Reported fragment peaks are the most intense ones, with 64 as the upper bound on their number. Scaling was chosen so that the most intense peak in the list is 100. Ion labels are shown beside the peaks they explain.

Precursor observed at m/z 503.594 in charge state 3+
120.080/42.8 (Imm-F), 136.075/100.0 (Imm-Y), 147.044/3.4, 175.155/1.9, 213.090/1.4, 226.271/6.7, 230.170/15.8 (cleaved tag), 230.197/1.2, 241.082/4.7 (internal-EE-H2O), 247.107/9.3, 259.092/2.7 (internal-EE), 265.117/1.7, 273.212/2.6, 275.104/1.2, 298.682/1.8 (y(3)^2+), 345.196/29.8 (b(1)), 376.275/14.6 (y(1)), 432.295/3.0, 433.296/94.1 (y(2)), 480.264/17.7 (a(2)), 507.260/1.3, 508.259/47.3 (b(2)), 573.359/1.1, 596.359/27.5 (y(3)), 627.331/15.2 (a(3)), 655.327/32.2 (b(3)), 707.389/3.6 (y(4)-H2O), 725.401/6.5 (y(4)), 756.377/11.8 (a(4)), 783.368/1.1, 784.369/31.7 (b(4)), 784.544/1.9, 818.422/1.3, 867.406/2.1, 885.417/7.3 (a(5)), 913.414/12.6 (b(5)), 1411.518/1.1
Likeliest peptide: [TMT6plex]-DYFEEYGK[TMT6plex]
Conf.: firm, 99%
Molecular formula: C65[13C]8H103N11[15N]2O21
Monoisotopic mass: 1507.7601 Da
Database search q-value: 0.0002
Protein match: Heterogeneous nuclear ribonucleoproteins A2/B1 (HNRNPA2B1, P22626)
Protein positions: 130-137

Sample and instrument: The specimen is from Homo sapiens. The sample: strain: SaOS-2; material: osteosarcoma cells; tmt mix: MST4 overexpression and empty vector control, three replicates each. The protease used was trypsin. Instrument used: Orbitrap Fusion. Fragmentation used: HCD.